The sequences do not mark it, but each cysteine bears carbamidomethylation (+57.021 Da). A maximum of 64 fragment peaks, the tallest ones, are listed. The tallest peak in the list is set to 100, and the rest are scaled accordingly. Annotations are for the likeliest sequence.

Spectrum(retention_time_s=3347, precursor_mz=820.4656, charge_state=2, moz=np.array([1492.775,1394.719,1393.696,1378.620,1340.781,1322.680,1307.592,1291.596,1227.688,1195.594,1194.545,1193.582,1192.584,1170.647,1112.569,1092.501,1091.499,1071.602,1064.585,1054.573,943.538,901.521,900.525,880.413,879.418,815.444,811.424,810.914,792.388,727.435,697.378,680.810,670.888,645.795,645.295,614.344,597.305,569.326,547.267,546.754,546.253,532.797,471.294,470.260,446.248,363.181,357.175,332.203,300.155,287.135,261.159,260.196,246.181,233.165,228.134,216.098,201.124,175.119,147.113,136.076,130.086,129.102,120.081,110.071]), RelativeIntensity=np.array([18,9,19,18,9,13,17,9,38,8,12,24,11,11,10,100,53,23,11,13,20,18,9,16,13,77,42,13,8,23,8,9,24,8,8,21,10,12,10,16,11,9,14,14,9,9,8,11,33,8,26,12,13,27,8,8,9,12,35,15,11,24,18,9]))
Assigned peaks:
147.113  y_1
260.196  y_2
815.444  y_8
943.538  y_9
1071.602  y_10
1170.647  y_11
1227.688  y_12
614.344  y_12++
1340.781  y_13
670.888  y_13++
727.435  y_14++
300.155  b_3
470.260  b_5
569.326  b_6
697.378  b_7
129.102  y_1-H2O
130.086  y_1-NH3
1054.573  y_10-NH3
Proposed sequence: ADILGVQKPGSWGALK, secure
PTMs: none
Formula: C75H122N20O21
Precursor mass error: +4.5 ppm
Cleavages seen: 9 of 15
Protein match: EH domain-binding protein 1-like protein 1 (Ehbp1l1, Q99MS7)
Location: 1064-1079
Neutral mass: 1638.917 Da
Residues the ladder does not order: A1-D2, P9-A14
Likely interfering peptide: IFANTPDSGCVLGMR, charge 2, m/z 819.39; its peaks: y_1 175.119, b_2 261.159, y_3 363.181, y_7 792.388, y_8 879.418, y_10 1091.499

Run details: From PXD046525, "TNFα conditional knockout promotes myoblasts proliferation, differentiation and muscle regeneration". The sample was prepared from Mus musculus. Conditions of this sample: material: primary myoblasts; genotype: floxed control (Tnf flox); time: 2 days differentiation; extract: cytoplasmic protein fraction. The proteins underwent trypsin digestion. Setup: Orbitrap Exploris 480, HCD.